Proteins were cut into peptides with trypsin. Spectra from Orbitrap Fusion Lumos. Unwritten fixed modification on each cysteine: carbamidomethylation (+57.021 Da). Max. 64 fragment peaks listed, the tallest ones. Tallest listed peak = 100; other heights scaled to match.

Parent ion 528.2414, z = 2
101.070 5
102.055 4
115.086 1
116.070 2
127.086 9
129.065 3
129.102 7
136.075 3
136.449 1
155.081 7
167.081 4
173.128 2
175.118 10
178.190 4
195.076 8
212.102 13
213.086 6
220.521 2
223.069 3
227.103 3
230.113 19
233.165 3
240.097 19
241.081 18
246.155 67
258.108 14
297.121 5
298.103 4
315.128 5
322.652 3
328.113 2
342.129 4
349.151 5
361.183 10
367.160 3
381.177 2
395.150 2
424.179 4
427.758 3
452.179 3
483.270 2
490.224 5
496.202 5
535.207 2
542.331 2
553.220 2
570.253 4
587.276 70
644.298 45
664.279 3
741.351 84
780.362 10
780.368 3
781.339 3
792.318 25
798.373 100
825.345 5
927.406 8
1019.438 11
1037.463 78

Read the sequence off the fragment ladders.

Neutral mass 1054.468 Da (precursor m/z 528.2414, 2+).

Take water plus a proton (19.018) as the start and read the y series from the C-terminus:
y1 175.118: +156.100 = R
y2 246.155: +71.037 = A
y3 361.183: +115.028 = D
y4 490.224: +129.041 = E
y5 587.276: +97.052 = P
y6 644.298: +57.022 = G
y7 741.351: +97.053 = P
y8 798.373: +57.022 = G
y9 927.406: +129.033 = E
From: last y ion; to: whole peptide (MH+); difference: 128.07 = Q

From the N-terminus, the b series, with one proton (1.007) as its origin:
b2 258.108: +257.101 = a gap that may be A + W, or C(+57.02) + P, or E + Q (this step gives no order)
b3 315.128: +57.020 = G

For the matched peptide, QEGPGPEDAR, the calculated mass is 1054.468 Da.

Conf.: high, 99%
What each peak is:
101.070 a1
102.055 imm. E
127.086 GP-CO internal
155.081 GP internal
175.118 y1
212.102 GPG internal
227.103 PE internal
230.113 a2
240.097 b2-H2O
241.081 b2-NH3
246.155 y2
258.108 b2
297.121 b3-H2O
298.103 b3-NH3
315.128 b3
322.652 y6++
342.129 PED internal
361.183 y3
381.177 PGPE internal
395.150 b4-NH3
452.179 b5-NH3
490.224 y4
496.202 PGPED internal
570.253 y5-NH3
587.276 y5
644.298 y6
741.351 y7
780.362 y8-H2O
781.339 y8-NH3
792.318 b8-H2O
798.373 y8
927.406 y9